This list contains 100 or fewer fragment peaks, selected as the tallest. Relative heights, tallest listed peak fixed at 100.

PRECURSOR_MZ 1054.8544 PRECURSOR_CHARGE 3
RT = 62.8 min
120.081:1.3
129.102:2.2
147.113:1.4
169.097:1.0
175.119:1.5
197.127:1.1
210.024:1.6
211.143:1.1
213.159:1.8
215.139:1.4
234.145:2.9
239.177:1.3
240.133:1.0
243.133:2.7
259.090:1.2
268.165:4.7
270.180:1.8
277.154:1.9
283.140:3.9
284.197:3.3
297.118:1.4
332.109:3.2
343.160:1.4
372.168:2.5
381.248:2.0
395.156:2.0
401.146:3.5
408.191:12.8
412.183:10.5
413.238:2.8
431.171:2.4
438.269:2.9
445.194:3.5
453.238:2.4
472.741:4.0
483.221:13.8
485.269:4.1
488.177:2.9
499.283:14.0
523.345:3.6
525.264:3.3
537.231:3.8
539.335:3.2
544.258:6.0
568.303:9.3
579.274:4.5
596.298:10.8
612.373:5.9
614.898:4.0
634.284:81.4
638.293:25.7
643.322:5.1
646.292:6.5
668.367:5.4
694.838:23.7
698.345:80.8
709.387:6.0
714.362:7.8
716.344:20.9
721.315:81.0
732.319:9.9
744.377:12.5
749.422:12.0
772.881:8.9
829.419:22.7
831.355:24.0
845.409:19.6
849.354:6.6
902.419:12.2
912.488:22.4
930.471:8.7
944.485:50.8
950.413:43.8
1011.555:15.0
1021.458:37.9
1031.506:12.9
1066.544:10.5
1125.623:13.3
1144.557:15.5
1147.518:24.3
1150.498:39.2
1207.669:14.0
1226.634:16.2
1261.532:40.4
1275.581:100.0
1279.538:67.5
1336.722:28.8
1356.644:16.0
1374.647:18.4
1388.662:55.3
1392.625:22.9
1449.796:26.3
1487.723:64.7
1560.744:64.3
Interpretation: KAMESGQLVSDEIVIGLIEEATQSPEC(pam)SK
Assignment confidence: 90%
Modified residues: propionamide on C27
Precursor mass error: -1.8 ppm
Bond coverage: 19 of 28
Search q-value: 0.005
Observed mass: 3161.541 Da
Order taken from the database: K1-Q7, D11-E12, I15-G16, T22-Q23
Fragment annotation:
147.113  y1
234.145  y2
408.191  y3
537.231  y4
634.284  y5
721.315  y6
950.413  y8
1021.458  y9
1150.498  y10
1279.538  y11
1392.625  y12
1066.544  y19++
732.319  b7
845.409  b8
944.485  b9
472.741  b9++
1031.506  b10
1275.581  b12
638.293  b12++
1388.662  b13
694.838  b13++
1487.723  b14
744.377  b14++
829.419  b16++
129.102  y1-H2O
831.355  y7-H2O
1261.532  y11-H2O
213.159  internal LV
215.139  internal EI-CO
243.133  internal EI
259.090  internal EE
270.180  internal VIG
284.197  internal IGL
332.109  internal SDE
401.146  internal PEC(pam)
413.238  internal GLIE
445.194  internal SDEI
488.177  internal SPEC(pam)

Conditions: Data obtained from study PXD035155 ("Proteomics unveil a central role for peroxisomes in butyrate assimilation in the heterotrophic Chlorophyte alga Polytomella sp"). Sample: Polytomella sp. SAG 198.80. The study asks which metabolic pathways let the non-photosynthetic green alga Polytomella sp. assimilate butyrate, a volatile fatty acid found in dark fermentation effluents. Cells were grown on acetate or butyrate at 1 gC/L, sampled in exponential phase and compared by label-free quantitative proteomics, with three biological replicates per carbon source. Experimental condition: strain: SAG 198.80; material: cells; medium: HBP medium with butyrate (1 gC/L); time: exponential growth phase. Enzyme: trypsin. Run on Q Exactive HF.